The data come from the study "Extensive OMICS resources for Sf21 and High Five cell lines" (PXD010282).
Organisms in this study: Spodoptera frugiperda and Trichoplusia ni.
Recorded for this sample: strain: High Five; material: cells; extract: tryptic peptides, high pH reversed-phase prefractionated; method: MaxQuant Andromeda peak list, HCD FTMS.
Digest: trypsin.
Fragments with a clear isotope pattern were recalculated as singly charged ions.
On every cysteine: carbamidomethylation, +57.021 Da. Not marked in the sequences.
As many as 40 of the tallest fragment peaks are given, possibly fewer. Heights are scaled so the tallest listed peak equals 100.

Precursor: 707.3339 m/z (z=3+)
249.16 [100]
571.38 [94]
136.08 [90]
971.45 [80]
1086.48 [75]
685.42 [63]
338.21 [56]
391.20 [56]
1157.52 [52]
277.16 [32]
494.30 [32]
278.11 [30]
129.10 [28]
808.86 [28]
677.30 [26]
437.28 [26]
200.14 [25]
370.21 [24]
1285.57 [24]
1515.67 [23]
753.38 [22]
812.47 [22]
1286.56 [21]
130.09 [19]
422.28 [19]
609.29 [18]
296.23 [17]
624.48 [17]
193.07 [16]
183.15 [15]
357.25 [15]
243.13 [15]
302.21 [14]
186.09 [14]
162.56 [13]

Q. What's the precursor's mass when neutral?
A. Using (m/z − 1.00728) × 3, the mass is 2118.980 Da.

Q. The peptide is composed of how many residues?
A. It contains 18 residues.

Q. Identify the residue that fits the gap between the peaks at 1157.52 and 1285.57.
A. The match is glutamine (Q): gap 128.05, residue mass 128.06.

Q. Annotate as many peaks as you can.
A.
- 249.16: a(2)
- 136.08: immonium Y
- 971.45: y(8)
- 1086.48: y(9)
- 391.20: b(3)
- 1157.52: y(10)
- 277.16: b(2)
- 278.11: int YN
- 129.10: y(1)-H2O
- 808.86: y(14)²⁺
- 1285.57: y(11)
- 1515.67: y(13)
- 753.38: y(6)
- 130.09: y(1)-NH3
- 422.28: y(3)

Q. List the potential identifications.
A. IYNITTEQADSMSEDFKK (prob. 0.99)

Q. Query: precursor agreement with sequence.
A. Using the theoretical m/z of 707.3333, one obtains an error of +0.9 ppm.

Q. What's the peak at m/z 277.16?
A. m/z 277.16 is due to b(2), that is, the first 2 residues (IY), charge 1+.

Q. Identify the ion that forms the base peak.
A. m/z 249.16 is due to a(2), that is, the first 2 residues (IY), charge 1+, minus CO.

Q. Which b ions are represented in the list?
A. b2 and b3.